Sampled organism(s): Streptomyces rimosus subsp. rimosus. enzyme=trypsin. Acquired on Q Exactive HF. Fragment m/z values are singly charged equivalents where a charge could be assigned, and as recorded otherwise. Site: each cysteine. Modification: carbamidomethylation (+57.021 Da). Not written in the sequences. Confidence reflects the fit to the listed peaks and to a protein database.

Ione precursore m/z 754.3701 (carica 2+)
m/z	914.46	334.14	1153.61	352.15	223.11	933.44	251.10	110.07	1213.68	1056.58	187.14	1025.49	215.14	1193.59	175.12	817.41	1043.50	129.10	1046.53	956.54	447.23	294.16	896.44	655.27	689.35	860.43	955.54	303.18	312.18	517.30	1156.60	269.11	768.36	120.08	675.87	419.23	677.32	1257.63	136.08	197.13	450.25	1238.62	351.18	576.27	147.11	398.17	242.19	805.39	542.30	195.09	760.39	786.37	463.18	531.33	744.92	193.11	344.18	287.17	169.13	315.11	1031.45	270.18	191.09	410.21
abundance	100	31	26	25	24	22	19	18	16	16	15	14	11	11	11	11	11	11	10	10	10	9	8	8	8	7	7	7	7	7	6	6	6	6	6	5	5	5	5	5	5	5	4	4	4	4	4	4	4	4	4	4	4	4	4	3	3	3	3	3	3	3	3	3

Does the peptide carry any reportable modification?
No.

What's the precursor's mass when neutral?
1506.726 Da [(m/z − 1.00728) × 2].

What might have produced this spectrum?
SYTIEPGAGDQELK, probability 99%

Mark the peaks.
147.11 → y1
517.30 → y4
689.35 → y6
760.39 → y7
817.41 → y8
914.46 → y9
1043.50 → y10
1156.60 → y11
1257.63 → y12
251.10 → b2
352.15 → b3
129.10 → y1-18
242.19 → y2-18
896.44 → y9-18
1025.49 → y10-18
334.14 → b3-18
447.23 → b4-18
576.27 → b5-18
223.11 → a2
187.14 → int TI-28
197.13 → int TI-18
215.14 → int TI
344.18 → int TIE
398.17 → int PGAGD
136.08 → Y immonium

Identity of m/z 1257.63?
m/z 1257.63 is identified as y12, representing the last 12 residues (TIEPGAGDQELK), charge 1+.

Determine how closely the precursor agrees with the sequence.
Calc. m/z 754.3674, error +3.6 ppm.